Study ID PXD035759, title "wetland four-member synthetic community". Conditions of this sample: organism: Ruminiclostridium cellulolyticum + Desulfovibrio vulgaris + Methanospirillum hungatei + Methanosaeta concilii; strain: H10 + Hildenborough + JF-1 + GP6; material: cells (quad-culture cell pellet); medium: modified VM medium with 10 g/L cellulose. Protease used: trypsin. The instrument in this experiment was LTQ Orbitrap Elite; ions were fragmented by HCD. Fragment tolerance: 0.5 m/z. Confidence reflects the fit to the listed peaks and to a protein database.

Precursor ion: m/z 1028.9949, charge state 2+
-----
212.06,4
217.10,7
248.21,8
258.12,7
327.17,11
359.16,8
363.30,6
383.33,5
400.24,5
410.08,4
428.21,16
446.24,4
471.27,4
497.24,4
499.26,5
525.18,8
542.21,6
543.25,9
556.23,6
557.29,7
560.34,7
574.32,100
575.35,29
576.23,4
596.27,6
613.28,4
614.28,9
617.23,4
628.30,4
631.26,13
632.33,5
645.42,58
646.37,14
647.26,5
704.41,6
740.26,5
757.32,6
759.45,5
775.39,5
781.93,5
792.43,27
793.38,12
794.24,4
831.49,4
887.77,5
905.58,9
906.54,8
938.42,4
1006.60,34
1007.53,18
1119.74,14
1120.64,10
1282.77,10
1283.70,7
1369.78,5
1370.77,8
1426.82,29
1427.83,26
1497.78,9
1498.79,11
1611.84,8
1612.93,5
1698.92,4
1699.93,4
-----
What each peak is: 248.21 y2 +TK | 363.30 y3 +D | 574.32 y5 +PN | 645.42 y6 +A | 792.43 y7 +F | 905.58 y8 +L | 1006.60 y9 +T | 1119.74 y10 +I | 1282.77 y11 +Y | 1369.78 y12 +S | 1426.82 y13 +G | 1497.78 y14 +A | 1611.84 y15 +N | 1698.92 y16 +S | 258.12 b3 +AAD | 359.16 b4 +T | 446.24 b5 +S | 631.26 b7 +NA | 938.42 b10 +GSY | 557.29 y5-NH3 | 628.30 y6-NH3 | 428.21 b5-H2O | 542.21 b6-H2O | 543.25 b6-NH3 | 613.28 b7-H2O | 614.28 b7-NH3 | 757.32 b9-H2O | 575.35 y5 isotope | 632.33 b7 isotope | 646.37 y6 isotope | 793.38 y7 isotope | 1007.53 y9 isotope | 1120.64 y10 isotope | 1283.70 y11 isotope | 1427.83 y13 isotope | 1498.79 y14 isotope | 1612.93 y15 isotope | 1699.93 y16 isotope
Best hit: AADTSNAGSYITLFAPNDTK, 99%
Modifications: none | Molecular formula: C89H137N23O33 | Share of listed intensity explained: 79% | Backbone bonds with an ion: 15 of 19 | From protein: Uncharacterized protein (Ccel_2529, B8I692) | Protein positions: 627-646 | Organism: Ruminiclostridium cellulolyticum | Measured neutral mass: 2055.975 Da | Stretches of unproven order: A1-D3, P16-N17, T19-K20